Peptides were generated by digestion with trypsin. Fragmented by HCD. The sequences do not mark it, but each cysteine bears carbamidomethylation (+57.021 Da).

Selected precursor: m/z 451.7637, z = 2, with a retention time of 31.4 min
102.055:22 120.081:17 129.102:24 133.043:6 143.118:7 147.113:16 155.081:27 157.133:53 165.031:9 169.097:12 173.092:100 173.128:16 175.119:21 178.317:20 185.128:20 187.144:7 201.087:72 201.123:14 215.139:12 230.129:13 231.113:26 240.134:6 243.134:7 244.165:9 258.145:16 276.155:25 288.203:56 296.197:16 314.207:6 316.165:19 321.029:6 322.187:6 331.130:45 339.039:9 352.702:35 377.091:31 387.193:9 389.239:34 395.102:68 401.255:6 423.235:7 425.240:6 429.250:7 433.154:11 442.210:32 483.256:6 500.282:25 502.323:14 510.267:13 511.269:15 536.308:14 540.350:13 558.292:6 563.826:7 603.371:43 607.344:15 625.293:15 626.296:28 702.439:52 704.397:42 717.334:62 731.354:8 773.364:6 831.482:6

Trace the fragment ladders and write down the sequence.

Given a precursor m/z of 451.7637 and a charge of 2+, the neutral mass equals 901.513 Da.

From the C-terminus, the y series, with water plus one proton (19.018) as its origin:
y1 147.113: +128.095 = K
y2 276.155: +129.042 = E
y3 389.239: +113.084 = L/I
y4 502.323: +113.084 = L/I
y5 603.371: +101.048 = T
y6 702.439: +99.068 = V
y7 831.482: +129.043 = E
MH+ minus the last y ion: 71.04 = A

Matched peptide: AEVTIIEK. Calculated mass: 901.512 Da. The steps do not tell L from I, so the letters chosen there are not shown by the ladders.

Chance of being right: 99%
Peak assignments: 102.055 -> imm E, 129.102 -> y1-H2O, 147.113 -> y1, 173.092 -> a2, 201.087 -> b2, 258.145 -> y2-H2O, 276.155 -> y2, 296.197 -> internal-VTI-H2O, 314.207 -> internal-VTI, 389.239 -> y3, 502.323 -> y4, 603.371 -> y5, 702.439 -> y6, 831.482 -> y7